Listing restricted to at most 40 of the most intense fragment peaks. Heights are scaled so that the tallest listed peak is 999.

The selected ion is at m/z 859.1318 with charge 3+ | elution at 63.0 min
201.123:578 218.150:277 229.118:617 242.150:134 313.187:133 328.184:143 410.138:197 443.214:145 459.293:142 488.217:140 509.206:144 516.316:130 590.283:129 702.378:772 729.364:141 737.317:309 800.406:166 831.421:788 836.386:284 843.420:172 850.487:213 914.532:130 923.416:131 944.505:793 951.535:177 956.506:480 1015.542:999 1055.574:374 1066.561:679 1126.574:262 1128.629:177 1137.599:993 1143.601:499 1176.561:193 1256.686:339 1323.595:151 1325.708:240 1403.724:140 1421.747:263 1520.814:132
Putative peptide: SLADKVDNLVVGGGIAN(deam)TFMLAAGLK [strong]
Mass error: +0.3 ppm
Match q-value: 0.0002
Taxon: Cupriavidus necator
Stretches of unproven order: S1-L2, A3-N8, F19-L21, A22-K26
Peak annotations: 201.123 b2, 242.150 internal-GIA, 313.187 internal-VVGG, 459.293 y5, 702.378 y15-H2O++, 843.420 b8, 850.487 y8, 951.535 y9, 956.506 b9, 1055.574 b10, 1066.561 y10, 1137.599 y11, 1325.708 b14, 1403.724 y15-H2O, 1421.747 y15, 1520.814 y16

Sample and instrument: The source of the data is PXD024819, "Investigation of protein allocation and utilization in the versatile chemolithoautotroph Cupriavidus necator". Sample source (organism): Cupriavidus necator H16. For digestion, trypsin was used. Spectra were acquired by HCD fragmentation; the instrument was Q Exactive HF.